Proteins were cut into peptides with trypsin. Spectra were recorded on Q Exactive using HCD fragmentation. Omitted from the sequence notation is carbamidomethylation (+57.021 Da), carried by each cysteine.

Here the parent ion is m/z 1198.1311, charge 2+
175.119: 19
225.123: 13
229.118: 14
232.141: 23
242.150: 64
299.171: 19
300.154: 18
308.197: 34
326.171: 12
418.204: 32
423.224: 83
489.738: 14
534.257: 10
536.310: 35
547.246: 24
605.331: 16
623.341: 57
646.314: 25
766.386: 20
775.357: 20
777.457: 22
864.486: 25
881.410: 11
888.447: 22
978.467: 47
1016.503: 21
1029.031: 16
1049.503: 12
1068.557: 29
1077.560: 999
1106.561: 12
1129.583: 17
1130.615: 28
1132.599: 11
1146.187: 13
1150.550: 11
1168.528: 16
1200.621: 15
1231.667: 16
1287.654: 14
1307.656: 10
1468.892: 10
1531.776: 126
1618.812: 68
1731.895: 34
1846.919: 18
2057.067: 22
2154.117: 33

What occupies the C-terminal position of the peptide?
R, arginine.

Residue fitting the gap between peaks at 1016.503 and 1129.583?
The gap comes to 113.080. The residue that fits is leucine or isoleucine (L/I), residue mass 113.084.

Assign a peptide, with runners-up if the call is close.
1. LQPPLDLSPFSALQLEVEGEGR (99%)

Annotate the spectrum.
175.119: y1 | 225.123: b2-NH3 | 229.118: int LD | 232.141: y2 | 242.150: b2 | 308.197: int PPL | 326.171: int PLD | 418.204: y4 | 423.224: int PPLD | 536.310: int PPLDL | 547.246: y5 | 623.341: int PPLDLS | 646.314: y6 | 766.386: y14++ | 775.357: y7 | 777.457: b7 | 864.486: b8 | 888.447: y8 | 1016.503: y9 | 1029.031: y19++ | 1068.557: y20-H2O++ | 1077.560: y20++ | 1129.583: y10 | 1200.621: y11 | 1287.654: y12 | 1531.776: y14 | 1618.812: y15 | 1731.895: y16 | 1846.919: y17 | 2057.067: y19 | 2154.117: y20

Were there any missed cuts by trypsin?
The peptide contains none.

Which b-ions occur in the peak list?
b2, b7 and b8.

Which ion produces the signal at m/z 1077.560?
The signal at m/z 1077.560 is annotated y20++: the last 20 residues (PPLDLSPFSALQLEVEGEGR), charge 2+.

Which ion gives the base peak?
The signal at m/z 1077.560 corresponds to y20++, namely the last 20 residues (PPLDLSPFSALQLEVEGEGR), charge 2+.